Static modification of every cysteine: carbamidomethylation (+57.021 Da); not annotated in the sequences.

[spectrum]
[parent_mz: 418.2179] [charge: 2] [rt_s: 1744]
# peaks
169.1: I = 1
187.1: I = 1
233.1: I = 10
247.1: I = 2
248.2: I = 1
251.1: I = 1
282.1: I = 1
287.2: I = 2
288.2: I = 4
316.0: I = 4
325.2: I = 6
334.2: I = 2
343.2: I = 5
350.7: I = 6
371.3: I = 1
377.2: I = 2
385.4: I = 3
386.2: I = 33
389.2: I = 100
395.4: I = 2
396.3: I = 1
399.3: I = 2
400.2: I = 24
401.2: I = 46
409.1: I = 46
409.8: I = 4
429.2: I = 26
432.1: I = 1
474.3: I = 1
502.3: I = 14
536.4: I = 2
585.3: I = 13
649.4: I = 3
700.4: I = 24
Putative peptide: EGFIRDV
Reliability: 0.98
Other possibilities: none
Calculated monoisotopic mass: 834.4236 Da
Mass error: -2.8 ppm
Intensity explained: 63%
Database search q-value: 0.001
From protein: Small ribosomal subunit protein uS8 (rpsH, P12879)
Protein positions: 43-49
Measured neutral mass: 834.421 Da
Annotated peaks: 389.2 -> y3, 409.1 -> precursor-H2O 2+, 429.2 -> b4-H2O, 700.4 -> b6-H2O, 502.3 -> y4, 585.3 -> b5-H2O, 233.1 -> y2, 325.2 -> y5 2+, 316.0 -> b3-H2O, 649.4 -> y5, 334.2 -> b3

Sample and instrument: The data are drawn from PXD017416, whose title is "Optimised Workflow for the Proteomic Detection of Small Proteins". Organism(s): Bacillus subtilis subsp. subtilis str. 168. Conditions of this sample: strain: 168 trp+; material: cells (intracellular proteins); extract: Arg-C digest; method: LTQ Orbitrap Elite, CID. MS/MS fragmentation: CID. Expect fragment mass errors of up to 0.5 m/z.